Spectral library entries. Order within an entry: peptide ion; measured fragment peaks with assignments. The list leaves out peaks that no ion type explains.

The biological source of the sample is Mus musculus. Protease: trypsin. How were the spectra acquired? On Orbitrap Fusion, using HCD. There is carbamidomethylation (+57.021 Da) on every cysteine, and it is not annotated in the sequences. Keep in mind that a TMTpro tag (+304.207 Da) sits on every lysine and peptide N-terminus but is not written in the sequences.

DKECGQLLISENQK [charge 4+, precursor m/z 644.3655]
• 101.0711	2 <imm. Q>
• 102.0551	2 <imm. E>
• 186.0876	3 <internal GQ>
• 189.0873	3 <internal SE-28>
• 217.0823	4 <internal SE>
• 281.6806	3 <y2-17(2+)>
• 305.2154	8 <intact tag>
• 346.1189	2 <internal CGQ>
• 420.2430	3 <b1>
• 426.7775	8 <b2(2+)>
• 451.3217	34 <y1>
• 491.2986	21 <b3(2+)>
• 562.3542	7 <y2-17>
• 571.3141	18 <b4(2+)>
• 579.3806	10 <y2>
• 599.8252	13 <b5(2+)>
• 663.8545	100 <b6(2+)>
• 676.3979	5 <y3-17>
• 693.4236	13 <y3>
• 720.3970	80 <b7(2+)>
• 768.4264	2 <b8-17(2+)>
• 776.9387	41 <b8(2+)>
• 805.4410	5 <y4-17>
• 822.4672	4 <y4>
• 833.4816	4 <b9(2+)>
• 867.9908	3 <b10-18(2+)>
• 892.4730	9 <y5-17>
• 909.4990	10 <y5>
• 1005.5594	3 <y6-17>
• 1022.5841	2 <y6>
Confidence: 99%